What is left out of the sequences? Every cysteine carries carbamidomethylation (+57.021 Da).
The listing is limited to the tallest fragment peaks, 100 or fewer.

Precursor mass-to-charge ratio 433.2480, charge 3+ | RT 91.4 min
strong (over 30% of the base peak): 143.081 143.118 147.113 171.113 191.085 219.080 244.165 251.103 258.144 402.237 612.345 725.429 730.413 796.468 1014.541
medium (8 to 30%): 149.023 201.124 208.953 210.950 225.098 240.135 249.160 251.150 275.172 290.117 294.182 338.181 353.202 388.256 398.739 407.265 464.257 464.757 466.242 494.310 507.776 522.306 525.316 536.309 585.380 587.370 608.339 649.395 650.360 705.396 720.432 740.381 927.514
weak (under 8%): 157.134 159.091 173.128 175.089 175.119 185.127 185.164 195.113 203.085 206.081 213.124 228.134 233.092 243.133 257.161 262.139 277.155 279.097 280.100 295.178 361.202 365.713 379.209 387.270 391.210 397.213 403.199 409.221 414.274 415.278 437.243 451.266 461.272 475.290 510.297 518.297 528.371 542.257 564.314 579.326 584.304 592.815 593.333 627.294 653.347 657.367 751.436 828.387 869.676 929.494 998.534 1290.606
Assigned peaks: 147.113 -> y1 +K; 275.172 -> y2 +Q; 388.256 -> y3 +L; 525.316 -> y4 +H; 612.345 -> y5 +S; 725.429 -> y6 +L; 796.468 -> y7 +A; 398.739 -> y7++; 927.514 -> y8 +M; 464.257 -> y8++; 1014.541 -> y9 +S; 507.776 -> y9++; 564.314 -> y10++ +L; 171.113 -> b2 +LG; 257.161 -> y2-H2O; 258.144 -> y2-NH3; 584.304 -> y11-NH3++; 143.118 -> a2; 290.117 -> internal-SMA; 338.181 -> internal-LSH; 379.209 -> internal-HLQ; 403.199 -> internal-LSMA; 409.221 -> internal-ALSH; 451.266 -> internal-LSHL; 466.242 -> internal-SHLQ
Suggested sequence: LGLSMALSHLQK
Reliability: 99%
PTMs: none | Formula: C57H100N16O16S | Calculated mass: 1296.7224 Da | Precursor error: -0.2 ppm | Matched intensity: 42% | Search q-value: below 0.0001 | Organism: Bdellovibrio bacteriovorus

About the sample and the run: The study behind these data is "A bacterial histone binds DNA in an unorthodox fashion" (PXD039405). Sample conditions: organism: Bdellovibrio bacteriovorus; material: cells; extract: whole cell extract; method: Q Exactive, HCD, 120 min gradient. Enzyme used for proteolysis: trypsin. The fragments were produced by HCD.